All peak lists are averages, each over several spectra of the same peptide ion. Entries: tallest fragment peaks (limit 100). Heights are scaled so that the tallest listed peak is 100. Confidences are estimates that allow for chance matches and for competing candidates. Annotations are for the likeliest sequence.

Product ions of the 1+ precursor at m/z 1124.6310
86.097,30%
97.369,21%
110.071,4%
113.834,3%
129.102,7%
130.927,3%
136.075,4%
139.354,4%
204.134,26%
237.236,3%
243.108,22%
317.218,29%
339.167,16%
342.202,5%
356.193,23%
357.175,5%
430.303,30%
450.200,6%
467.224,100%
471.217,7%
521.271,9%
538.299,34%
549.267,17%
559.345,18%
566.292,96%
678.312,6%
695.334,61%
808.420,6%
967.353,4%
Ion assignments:
204.134	y2 +GK
317.218	y3 +L
430.303	y4 +I
559.345	y5 +E
339.167	b3 +Q(pyro)LN
467.224	b4 +Q
566.292	b5 +V
695.334	b6 +E
808.420	b7 +I
129.102	y1-H2O
549.267	b5-NH3
678.312	b6-NH3
538.299	a5
243.108	int NQ
342.202	int VEI
356.193	int LNQ
357.175	int QVE
471.217	int NQVE
86.097	immonium L/I
ID: Q(pyro)LNQVEILGK, probability 0.99
Modified residues: cyclisation to pyroglutamate on Q1
Formula: C50H85N13O16
Calculated monoisotopic mass: 1123.6237 Da
Matched intensity: 90%
Bond coverage: 6 of 9
Taxon: Escherichia coli

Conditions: Sample from Escherichia coli. Which fragmentation method? HCD.